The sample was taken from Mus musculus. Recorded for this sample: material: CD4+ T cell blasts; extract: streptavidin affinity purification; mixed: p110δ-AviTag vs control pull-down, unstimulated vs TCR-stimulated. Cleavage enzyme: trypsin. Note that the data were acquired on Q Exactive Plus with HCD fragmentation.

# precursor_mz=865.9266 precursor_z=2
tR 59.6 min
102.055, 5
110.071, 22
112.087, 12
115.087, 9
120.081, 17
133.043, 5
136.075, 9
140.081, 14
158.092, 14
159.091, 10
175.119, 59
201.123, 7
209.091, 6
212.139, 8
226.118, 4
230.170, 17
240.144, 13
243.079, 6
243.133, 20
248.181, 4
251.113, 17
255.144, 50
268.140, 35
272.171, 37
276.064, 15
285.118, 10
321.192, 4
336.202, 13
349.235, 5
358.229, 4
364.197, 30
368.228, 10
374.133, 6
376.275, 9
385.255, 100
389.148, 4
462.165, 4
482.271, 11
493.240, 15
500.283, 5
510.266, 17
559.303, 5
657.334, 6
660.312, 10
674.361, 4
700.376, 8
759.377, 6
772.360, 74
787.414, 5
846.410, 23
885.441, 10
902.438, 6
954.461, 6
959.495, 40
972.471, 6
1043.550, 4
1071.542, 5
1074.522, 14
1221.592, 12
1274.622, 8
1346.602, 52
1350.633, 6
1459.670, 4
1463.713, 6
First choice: (tmt)-LEFDISVC(cam)DLPR with a potassium ion in place of a proton (+37.956 Da) (unlocalised) 90%
Precursor neutral mass: 1729.839 Da
What each peak is:
imm R-NH3 112.087
imm F 120.081
imm C(cam) 133.043
y(1)-NH3+ 158.092
y(1)+ 175.119
int IS 201.123
intact tag 230.170
y(2)-NH3+ 255.144
y(2)+ 272.171
int C(cam)D 276.064
y(3)-NH3+ 368.228
y(3)+ 385.255
int C(cam)DL 389.148
int SVC(cam)D 462.165
y(4)-H2O+ 482.271
y(4)+ 500.283
y(5)+ 660.312
y(6)+ 759.377
y(7)+ 846.410
b(6)-H2O+ 954.461
y(8)+ 959.495
b(6)+ 972.471
b(7)+ 1071.542
y(9)+ 1074.522
y(10)+ 1221.592
b(9)+ 1346.602
b(10)+ 1459.670